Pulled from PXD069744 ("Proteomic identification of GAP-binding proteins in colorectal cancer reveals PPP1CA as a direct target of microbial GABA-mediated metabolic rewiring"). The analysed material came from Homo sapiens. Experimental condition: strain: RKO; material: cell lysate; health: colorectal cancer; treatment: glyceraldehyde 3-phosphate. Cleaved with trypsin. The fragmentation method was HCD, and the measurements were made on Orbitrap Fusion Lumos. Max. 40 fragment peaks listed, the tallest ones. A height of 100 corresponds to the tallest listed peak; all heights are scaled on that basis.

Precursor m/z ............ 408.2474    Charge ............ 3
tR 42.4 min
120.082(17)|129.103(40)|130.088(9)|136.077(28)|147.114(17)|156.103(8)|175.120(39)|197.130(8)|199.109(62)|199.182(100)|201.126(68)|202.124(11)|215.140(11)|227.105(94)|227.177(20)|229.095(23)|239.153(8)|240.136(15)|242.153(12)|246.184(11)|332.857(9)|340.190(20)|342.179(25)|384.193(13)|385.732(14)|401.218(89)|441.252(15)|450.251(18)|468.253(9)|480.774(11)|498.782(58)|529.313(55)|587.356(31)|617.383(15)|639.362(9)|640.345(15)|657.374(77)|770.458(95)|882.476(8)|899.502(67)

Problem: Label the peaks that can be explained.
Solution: {"y1": 175.120, "y3": 401.218, "y4": 529.313, "y5": 657.374, "y6": 770.458, "y6^2": 385.732, "y7": 899.502, "y7^2": 450.251, "y8^2": 498.782, "y8^3": 332.857, "b2": 227.177, "y3-NH3": 384.193, "y5-H2O": 639.362, "y5-NH3": 640.345, "y7-NH3": 882.476, "y7-H2O^2": 441.252, "a2": 199.182, "PE-CO internal": 199.109, "PE internal": 227.105, "IQ internal": 242.153, "LPE internal": 340.190}

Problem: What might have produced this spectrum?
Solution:
  ILPEIQKPER: 99%